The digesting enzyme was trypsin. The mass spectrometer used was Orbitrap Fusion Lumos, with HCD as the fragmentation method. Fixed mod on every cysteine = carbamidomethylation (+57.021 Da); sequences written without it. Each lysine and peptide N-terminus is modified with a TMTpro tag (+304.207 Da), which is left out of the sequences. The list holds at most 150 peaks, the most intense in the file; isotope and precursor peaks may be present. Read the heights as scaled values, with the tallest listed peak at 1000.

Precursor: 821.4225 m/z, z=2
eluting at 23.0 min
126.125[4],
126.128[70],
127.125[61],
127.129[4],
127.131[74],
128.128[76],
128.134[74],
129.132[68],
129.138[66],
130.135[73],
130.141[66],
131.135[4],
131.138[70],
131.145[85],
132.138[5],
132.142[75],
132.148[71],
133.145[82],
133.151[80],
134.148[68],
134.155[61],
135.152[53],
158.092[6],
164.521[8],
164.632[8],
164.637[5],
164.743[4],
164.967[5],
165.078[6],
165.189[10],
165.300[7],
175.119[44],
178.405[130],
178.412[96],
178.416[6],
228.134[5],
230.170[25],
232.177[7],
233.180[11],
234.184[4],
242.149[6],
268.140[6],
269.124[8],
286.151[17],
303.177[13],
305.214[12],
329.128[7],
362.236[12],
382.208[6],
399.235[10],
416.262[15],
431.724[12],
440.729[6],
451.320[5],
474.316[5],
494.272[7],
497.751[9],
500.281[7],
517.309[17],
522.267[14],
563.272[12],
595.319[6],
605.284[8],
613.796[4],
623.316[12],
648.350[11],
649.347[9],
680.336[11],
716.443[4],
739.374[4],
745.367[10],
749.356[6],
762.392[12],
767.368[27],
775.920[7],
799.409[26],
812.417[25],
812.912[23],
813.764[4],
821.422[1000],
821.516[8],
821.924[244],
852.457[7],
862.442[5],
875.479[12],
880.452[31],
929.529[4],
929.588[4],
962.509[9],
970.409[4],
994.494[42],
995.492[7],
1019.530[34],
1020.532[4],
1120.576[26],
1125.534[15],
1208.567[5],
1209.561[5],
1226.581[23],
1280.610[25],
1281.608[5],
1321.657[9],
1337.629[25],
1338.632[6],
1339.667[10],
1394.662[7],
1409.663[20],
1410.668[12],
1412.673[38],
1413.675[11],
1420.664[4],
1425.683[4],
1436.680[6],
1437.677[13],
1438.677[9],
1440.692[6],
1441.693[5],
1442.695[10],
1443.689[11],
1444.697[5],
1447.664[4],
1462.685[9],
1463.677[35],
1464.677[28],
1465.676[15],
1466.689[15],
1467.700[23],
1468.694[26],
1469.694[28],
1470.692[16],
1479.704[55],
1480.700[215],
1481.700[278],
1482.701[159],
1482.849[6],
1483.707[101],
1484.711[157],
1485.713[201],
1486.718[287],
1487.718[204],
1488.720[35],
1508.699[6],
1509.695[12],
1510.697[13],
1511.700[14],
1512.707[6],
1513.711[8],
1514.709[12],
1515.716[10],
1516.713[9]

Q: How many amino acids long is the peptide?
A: Residues: 12.

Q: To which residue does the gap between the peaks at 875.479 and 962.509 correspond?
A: The match is serine (S): gap 87.030, residue mass 87.032.

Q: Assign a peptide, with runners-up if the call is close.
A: GCTGSLNMTLQR
Probability: 99%

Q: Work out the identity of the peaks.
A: reporter 126.13 | reporter 126.13 | reporter 127.13 | reporter 127.13 | reporter 127.13 | reporter 128.13 | reporter 128.13 | reporter 129.13 | reporter 129.14 | reporter 130.14 | reporter 130.14 | reporter 131.14 | reporter 131.14 | reporter 131.15 | reporter 132.14 | reporter 132.14 | reporter 132.15 | reporter 133.15 | reporter 133.15 | reporter 134.15 | reporter 134.16 | reporter 135.15 | y1-NH3 158.09 | y1 175.12 | y2-NH3 286.15 | y2 303.18 | tag ion 305.21 | b1 362.24 | y3-NH3 399.24 | y3 416.26 | a2 494.27 | y4-NH3 500.28 | y4 517.31 | b2 522.27 | a3 595.32 | b3 623.32 | y5 648.35 | b4 680.34 | a5 739.37 | y6-NH3 745.37 | b5-H2O 749.36 | y6 762.39 | b5 767.37 | precursor-H2O 2+ 812.42 | precursor-H2O 2+ isotope 812.91 | precursor 2+ 821.42 | precursor 2+ isotope 821.92 | a6 852.46 | b6-H2O 862.44 | y7 875.48 | b6 880.45 | y8 962.51 | b7 994.49 | b7 isotope 995.49 | y9 1019.53 | y9 isotope 1020.53 | y10 1120.58 | b8 1125.53 | b9-H2O 1208.57 | b9-H2O isotope 1209.56 | b9 1226.58 | y11 1280.61 | y11 isotope 1281.61 | b10-H2O 1321.66 | b10 1339.67

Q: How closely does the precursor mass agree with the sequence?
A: A theoretical m/z of 821.4222 puts the error at +0.3 ppm.

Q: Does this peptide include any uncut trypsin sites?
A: Missed cleavages: none.

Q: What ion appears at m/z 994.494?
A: You are looking at b7 at m/z 994.494, which corresponds to the first 7 residues (GCTGSLN), charge 1+.

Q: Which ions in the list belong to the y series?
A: y1, y2, y3, y4, y5, y6, y7, y8, y9, y10 and y11.